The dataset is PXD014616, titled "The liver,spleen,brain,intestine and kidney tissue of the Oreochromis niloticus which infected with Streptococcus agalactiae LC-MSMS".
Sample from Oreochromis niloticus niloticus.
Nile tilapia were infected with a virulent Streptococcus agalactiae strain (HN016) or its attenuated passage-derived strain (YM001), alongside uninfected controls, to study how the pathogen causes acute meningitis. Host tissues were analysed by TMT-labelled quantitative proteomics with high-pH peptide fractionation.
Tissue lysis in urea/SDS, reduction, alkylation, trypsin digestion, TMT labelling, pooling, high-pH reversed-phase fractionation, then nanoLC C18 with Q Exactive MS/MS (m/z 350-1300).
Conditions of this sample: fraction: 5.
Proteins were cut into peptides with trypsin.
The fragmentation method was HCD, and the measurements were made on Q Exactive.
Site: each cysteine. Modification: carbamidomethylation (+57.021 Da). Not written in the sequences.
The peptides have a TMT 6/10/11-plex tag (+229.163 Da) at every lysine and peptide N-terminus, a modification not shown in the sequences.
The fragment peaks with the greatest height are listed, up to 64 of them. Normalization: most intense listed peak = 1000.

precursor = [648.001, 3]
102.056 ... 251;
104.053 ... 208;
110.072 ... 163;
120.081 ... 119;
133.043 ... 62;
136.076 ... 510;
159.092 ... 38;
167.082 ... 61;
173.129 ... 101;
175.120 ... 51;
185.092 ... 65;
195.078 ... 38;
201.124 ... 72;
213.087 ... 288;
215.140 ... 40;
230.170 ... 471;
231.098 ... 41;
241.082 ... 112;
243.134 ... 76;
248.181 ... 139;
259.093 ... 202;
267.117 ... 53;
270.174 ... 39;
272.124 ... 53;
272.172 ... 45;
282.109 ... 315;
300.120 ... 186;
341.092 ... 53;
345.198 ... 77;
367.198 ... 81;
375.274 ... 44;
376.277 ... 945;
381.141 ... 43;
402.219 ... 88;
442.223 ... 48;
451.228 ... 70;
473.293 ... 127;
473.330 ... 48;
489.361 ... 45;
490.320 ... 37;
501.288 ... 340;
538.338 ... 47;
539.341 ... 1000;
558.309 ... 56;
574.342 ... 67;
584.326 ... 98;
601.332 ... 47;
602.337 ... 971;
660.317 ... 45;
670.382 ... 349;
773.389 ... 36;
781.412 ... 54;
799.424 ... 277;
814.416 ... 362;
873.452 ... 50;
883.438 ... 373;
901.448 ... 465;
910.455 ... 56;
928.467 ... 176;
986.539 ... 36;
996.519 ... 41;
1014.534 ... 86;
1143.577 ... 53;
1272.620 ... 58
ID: N[Deamidated]GVTPDSIEEMYK (high, 99%)
Explained intensity: 86%
Backbone bonds with an ion: 11 of 12
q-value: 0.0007
From protein: Large ribosomal subunit protein uL18 (RPL5, A0A669B7B8)
Position in protein: 248-260
Stretches of unproven order: P5-D6
Ion assignments: 376.277 = y1+; 539.341 = y2+; 270.174 = y2++; 670.382 = y3+; 799.424 = y4+; 928.467 = y5+; 345.198 = b1+; 402.219 = b2+; 501.288 = b3+; 602.337 = b4+; 814.416 = b6+; 901.448 = b7+; 1014.534 = b8+; 1143.577 = b9+; 1272.620 = b10+; 781.412 = y4-H2O+; 910.455 = y5-H2O+; 584.326 = b4-H2O+; 883.438 = b7-H2O+; 996.519 = b8-H2O+; 473.293 = a3+; 574.342 = a4+; 873.452 = a7+; 986.539 = a8+; 173.129 = VT-CO internal; 185.092 = PD-CO internal; 201.124 = VT internal; 213.087 = PD internal; 215.140 = IE-CO internal; 231.098 = EE-CO internal; 241.082 = EE-H2O internal; 243.134 = IE internal; 259.093 = EE internal; 282.109 = PDS-H2O internal; 300.120 = PDS internal; 102.056 = immonium E; 104.053 = immonium M; 136.076 = immonium Y; 230.170 = intact tag